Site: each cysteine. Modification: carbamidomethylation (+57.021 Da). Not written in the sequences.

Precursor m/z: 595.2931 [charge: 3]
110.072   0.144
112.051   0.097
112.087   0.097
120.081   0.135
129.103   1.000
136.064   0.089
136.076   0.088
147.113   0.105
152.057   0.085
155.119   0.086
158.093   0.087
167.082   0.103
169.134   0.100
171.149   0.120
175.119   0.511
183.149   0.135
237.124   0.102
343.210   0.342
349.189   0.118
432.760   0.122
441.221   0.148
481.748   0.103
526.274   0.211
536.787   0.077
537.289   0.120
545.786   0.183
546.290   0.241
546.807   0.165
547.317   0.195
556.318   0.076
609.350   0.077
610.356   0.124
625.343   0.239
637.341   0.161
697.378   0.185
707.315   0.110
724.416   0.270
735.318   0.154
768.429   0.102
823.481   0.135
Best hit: TNRS[Phospho]PVKVVVNS[Phospho]PAR 0.90; or T[Phospho]NRSPVKVVVNS[Phospho]PAR 0.10
Modifications: phosphorylation on S4 and phosphorylation on S12
Elemental formula: C69H124N24O27P2
Share of listed intensity explained: 38%
Bonds covered: 4 of 14
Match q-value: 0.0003
Protein's organism: Neurospora crassa
Precursor neutral mass: 1782.857 Da
Fragment ions (top candidate): 112.087 is immonium R-NH3; 158.093 is y1-NH3; 175.119 is y1; 343.210 is y3; 432.760 is b8-H3PO4++; 441.221 is b4-H3PO4; 481.748 is b8++; 526.274 is y5-H3PO4; 625.343 is y6-H3PO4; 637.341 is b6-H3PO4; 724.416 is y7-H3PO4; 735.318 is b6; 823.481 is y8-H3PO4

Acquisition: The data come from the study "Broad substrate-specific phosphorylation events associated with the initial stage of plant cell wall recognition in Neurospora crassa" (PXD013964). Sample organism: Neurospora crassa. Protease for the digest: trypsin. What were the spectra measured on? Q Exactive.